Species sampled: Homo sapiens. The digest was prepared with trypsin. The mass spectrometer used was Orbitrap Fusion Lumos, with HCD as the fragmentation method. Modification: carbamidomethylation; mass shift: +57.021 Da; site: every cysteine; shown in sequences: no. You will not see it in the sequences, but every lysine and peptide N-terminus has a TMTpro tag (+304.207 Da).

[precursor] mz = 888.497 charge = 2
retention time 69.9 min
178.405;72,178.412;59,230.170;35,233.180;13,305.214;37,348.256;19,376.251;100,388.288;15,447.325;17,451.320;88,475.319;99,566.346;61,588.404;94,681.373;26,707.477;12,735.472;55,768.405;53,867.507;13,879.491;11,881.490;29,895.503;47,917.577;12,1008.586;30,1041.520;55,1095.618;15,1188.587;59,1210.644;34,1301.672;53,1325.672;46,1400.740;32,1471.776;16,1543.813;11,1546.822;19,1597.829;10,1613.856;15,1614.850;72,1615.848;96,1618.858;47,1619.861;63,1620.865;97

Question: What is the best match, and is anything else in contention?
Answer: AVLFCLSDDK
Conf.: 99%

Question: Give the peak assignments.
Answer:
ion	m/z
y1	451.320
y2	566.346
y3	681.373
y4	768.405
y5	881.490
y6	1041.520
y7	1188.587
y8	1301.672
y9	1400.740
b1	376.251
b2	475.319
b3	588.404
b4	735.472
b5	895.503
b6	1008.586
b7	1095.618
b8	1210.644
b9	1325.672
a1	348.256
a2	447.325
a4	707.477
a5	867.507
parent-18^2+	879.491
tag ion	305.214

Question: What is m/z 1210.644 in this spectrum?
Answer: The ion b8 gives the peak at m/z 1210.644; it corresponds to the first 8 residues (AVLFCLSD), charge 1+.